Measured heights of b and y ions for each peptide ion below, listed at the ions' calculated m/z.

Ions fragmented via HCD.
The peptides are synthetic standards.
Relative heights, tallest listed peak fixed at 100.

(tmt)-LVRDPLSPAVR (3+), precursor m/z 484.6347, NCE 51
175.119 100 y1
221.642 4 y4²⁺
274.187 11 y2
299.716 21 b3²⁺
343.254 98 b1
345.224 14 y3
357.229 41 b4²⁺
405.755 13 b5²⁺
442.277 21 y4
442.323 36 b2
462.297 8 b6²⁺
505.813 7 b7²⁺
529.309 24 y5
555.325 3 y10²⁺
598.424 5 b3
642.393 6 y6
713.451 4 b4
739.446 41 y7
810.503 3 b5
854.473 3 y8
1010.620 1 b7

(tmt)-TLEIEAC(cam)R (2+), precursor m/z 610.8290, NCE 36
175.119 100 y1
331.218 29 b1
335.150 5 y2
406.187 41 y3
444.302 15 b2
535.229 9 y4
573.345 62 b3
648.313 29 y5
686.429 34 b4
777.356 15 y6
815.471 61 b5
886.508 27 b6
890.440 34 y7

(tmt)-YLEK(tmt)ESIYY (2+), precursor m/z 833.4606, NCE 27
345.145 4 y2
393.234 8 b1
496.813 5 b4²⁺
506.318 7 b2
561.334 19 b5²⁺
604.850 33 b6²⁺
635.360 10 b3
661.392 100 b7²⁺
742.924 84 b8²⁺
992.618 2 b4
1031.561 10 y6
1121.661 3 b5
1160.604 6 y7
1208.693 4 b6
1273.688 12 y8
1321.777 4 b7

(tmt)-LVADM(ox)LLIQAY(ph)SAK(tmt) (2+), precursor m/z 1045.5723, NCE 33
343.254 56 b1
376.276 55 y1
442.323 60 b2
447.313 21 y2
513.360 36 b3
534.345 30 y3
628.387 100 b4
775.422 19 b5
777.375 22 y4
848.412 39 y5
888.506 25 b6
976.470 11 y6
1001.590 40 b7
1089.554 48 y7
1114.674 28 b8
1202.638 32 y8
1242.733 13 b9
1313.770 5 b10
1315.722 13 y9
1462.758 14 y10
1556.800 3 b11
1577.785 7 y11
1648.822 6 y12
1747.890 4 y13

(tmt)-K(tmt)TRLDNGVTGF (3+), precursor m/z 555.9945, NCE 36
166.086 49 y1
223.108 33 y2
324.155 7 y3
422.792 3 b3²⁺
479.334 1 b4²⁺
536.848 40 b5²⁺
593.869 14 b6²⁺
622.380 100 b7²⁺
671.914 44 b8²⁺
722.438 16 b9²⁺
750.949 18 b10²⁺
1243.752 2 b7

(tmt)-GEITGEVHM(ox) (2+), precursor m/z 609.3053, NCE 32
166.053 4 y1
303.112 25 y2
402.181 6 y3
416.234 5 b2
526.782 24 b8²⁺
529.318 6 b3
630.366 8 b4
687.387 10 b5
816.430 100 b6
915.498 91 b7
1052.557 2 b8

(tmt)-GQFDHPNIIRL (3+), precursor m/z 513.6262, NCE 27
132.102 1 y1
288.203 3 y2
363.237 100 y6²⁺
401.287 9 y3
407.706 78 b5²⁺
415.250 6 b2
431.767 23 y7²⁺
456.232 2 b6²⁺
489.280 2 y8²⁺
562.319 6 b3
569.796 8 b8²⁺
626.338 6 b9²⁺
626.844 4 y10²⁺
628.414 21 y5
677.346 78 b4
725.467 96 y6
814.405 46 b5
862.526 2 y7

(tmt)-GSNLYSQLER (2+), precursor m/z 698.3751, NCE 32
175.119 100 y1
287.192 15 b1
304.162 9 y2
374.224 11 b2
488.267 32 b3
545.304 4 y4
601.351 63 b4
632.336 12 y5
764.414 48 b5
795.400 15 y6
851.446 29 b6
908.484 12 y7
979.505 49 b7
1022.527 13 y8
1092.589 20 b8
1109.559 12 y9
1221.631 38 b9

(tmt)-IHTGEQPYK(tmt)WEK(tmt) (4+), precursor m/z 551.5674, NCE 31
240.660 4 b2²⁺
291.184 4 b3²⁺
319.695 5 b4²⁺
343.254 4 b1
376.276 6 y1
384.216 16 b5²⁺
436.929 15 y6³⁺
448.245 33 b6²⁺
480.313 12 b2
504.957 2 b9³⁺
505.318 6 y2
524.831 12 y4²⁺
581.361 2 b3
606.363 10 y5²⁺
638.382 2 b4
654.889 100 y6²⁺
691.398 7 y3
718.919 6 y7²⁺
767.425 12 b5
783.440 3 y8²⁺
811.951 5 y9²⁺
895.484 7 b6

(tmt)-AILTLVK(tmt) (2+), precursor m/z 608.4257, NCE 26
301.207 64 b1
376.276 86 y1
414.291 100 b2
475.344 83 y2
527.375 85 b3
588.428 39 y3
628.423 45 b4
689.476 94 y4
741.507 57 b5
802.560 92 y5
840.576 67 b6
915.644 72 y6